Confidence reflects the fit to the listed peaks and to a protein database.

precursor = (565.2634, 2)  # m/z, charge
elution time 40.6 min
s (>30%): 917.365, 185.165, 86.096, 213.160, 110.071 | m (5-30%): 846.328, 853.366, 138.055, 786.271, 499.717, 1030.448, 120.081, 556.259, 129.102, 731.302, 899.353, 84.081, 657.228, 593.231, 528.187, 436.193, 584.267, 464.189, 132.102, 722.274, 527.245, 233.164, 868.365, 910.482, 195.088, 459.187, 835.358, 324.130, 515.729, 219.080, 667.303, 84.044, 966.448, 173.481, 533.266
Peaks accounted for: 84.04 -> imm E-H2O, 86.10 -> imm L/I, 110.07 -> imm H, 132.10 -> y1, 185.17 -> a2, 195.09 -> GH internal, 213.16 -> b2, 324.13 -> GHE internal, 459.19 -> y8(2+), 499.72 -> b9(2+), 515.73 -> y9(2+), 527.25 -> y4, 533.27 -> precursor-CH4SO(2+), 556.26 -> precursor-H2O(2+), 584.27 -> y5, 667.30 -> y6-CH4SO, 731.30 -> y6, 846.33 -> y7, 853.37 -> y8-CH4SO, 899.35 -> y8-H2O, 917.37 -> y8, 966.45 -> y9-CH4SO, 1030.45 -> y9
Possible identities:
1) VLADM[+15.9949]GHEEL - secure
Theoretical neutral mass: 1128.5121 Da
Precursor mass error: +0.1 ppm
Bonds covered: 7 of 9
Source protein: Poly [ADP-ribose] polymerase tankyrase-1 (TNKS, O95271)
Position in protein: 1056-1065
Organism: Homo sapiens
Order taken from the database: H7-E9

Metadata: The material is from Homo sapiens. Sample details: run type: fraction series; strain: SK-N-MC expressing HLA-A*02:01; material: cells; health: Ewing sarcoma; treatment: interferon gamma; dose: 100 IU/mL; time: 24 h; extract: HLA class I peptides (bb7.2 immunoprecipitation); fraction: 8. Protease digestion: not performed. MS/MS on Orbitrap Fusion, fragmentation by HCD.